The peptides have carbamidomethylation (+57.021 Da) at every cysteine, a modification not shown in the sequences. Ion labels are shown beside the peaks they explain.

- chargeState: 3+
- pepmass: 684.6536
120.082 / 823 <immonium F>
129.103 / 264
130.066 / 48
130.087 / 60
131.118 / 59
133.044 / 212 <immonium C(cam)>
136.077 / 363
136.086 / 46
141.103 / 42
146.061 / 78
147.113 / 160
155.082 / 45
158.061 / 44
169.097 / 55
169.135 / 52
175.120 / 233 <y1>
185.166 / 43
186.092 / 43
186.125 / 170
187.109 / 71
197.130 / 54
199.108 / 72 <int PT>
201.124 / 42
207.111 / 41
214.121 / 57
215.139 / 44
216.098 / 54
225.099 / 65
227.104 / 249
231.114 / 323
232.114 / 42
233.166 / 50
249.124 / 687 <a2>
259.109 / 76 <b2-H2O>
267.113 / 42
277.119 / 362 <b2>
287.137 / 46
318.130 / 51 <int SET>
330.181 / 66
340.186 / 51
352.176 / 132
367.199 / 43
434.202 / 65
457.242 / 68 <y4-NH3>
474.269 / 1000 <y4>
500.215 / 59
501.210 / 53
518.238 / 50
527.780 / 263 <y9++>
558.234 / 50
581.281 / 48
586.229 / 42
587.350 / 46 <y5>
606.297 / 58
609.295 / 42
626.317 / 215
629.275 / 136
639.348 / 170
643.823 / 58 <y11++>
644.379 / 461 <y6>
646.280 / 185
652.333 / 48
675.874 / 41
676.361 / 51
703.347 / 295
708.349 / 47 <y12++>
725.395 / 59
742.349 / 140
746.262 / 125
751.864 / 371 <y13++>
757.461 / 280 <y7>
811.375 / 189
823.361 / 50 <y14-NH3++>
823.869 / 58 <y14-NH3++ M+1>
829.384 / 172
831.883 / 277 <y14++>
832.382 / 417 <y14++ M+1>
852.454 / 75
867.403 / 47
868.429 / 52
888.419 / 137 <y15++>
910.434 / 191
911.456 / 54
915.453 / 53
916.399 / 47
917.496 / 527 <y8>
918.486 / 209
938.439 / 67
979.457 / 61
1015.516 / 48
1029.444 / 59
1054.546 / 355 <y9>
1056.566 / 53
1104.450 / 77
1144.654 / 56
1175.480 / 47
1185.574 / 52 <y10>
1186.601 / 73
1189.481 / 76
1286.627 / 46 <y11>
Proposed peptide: EFLCSETMHCLGIPTTR (confident)
Mass error: +5.6 ppm
Matched intensity: 51%
Bonds covered: 13 of 16
Precursor neutral mass: 2050.939 Da
Residues the ladder does not order: E1-F2, P14-T16

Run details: Source species: Arabidopsis thaliana. Recorded for this sample: strain: Col-0; genotype: wild type; material: seedlings (cotyledons); treatment: none (no lincomycin); time: 6 days after sowing; extract: soluble protein fraction. Digestion protease: trypsin. Note that the instrument was Q Exactive.